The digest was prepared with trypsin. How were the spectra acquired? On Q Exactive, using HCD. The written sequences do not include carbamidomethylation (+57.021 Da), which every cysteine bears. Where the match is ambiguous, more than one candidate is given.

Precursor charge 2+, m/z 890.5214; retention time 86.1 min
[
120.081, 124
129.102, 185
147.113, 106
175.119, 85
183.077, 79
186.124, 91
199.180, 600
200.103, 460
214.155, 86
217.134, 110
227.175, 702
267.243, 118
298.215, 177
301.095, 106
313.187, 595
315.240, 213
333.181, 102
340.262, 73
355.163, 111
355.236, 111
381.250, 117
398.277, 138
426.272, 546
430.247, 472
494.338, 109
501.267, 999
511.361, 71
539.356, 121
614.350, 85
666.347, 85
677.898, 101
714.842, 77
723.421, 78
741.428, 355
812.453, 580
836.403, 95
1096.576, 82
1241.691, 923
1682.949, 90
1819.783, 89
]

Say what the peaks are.
120.081 imm F, 129.102 y1-18, 147.113 y1, 186.124 GK internal, 199.180 a2, 200.103 AQ internal, 227.175 b2, 298.215 b3, 313.187 IAQ internal, 333.181 y3, 355.163 PAGE internal, 398.277 a4, 426.272 b4, 430.247 PFGK internal, 501.267 y5, 511.361 a5, 539.356 b5, 614.350 y6, 677.898 y13^2, 812.453 y8, 1241.691 y12

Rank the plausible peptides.
LIAQLPFGKPTIPAGEK
Posterior probability: 0.99
Other candidates: n/a

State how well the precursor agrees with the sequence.
The m/z should be 890.5220 in theory, so the error is -0.7 ppm.

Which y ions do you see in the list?
y1, y3, y5, y6, y8, y12 and y13.

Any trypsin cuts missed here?
The peptide contains none.

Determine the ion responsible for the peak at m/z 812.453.
It is y8 at m/z 812.453: the last 8 residues (PTIPAGEK), charge 1+.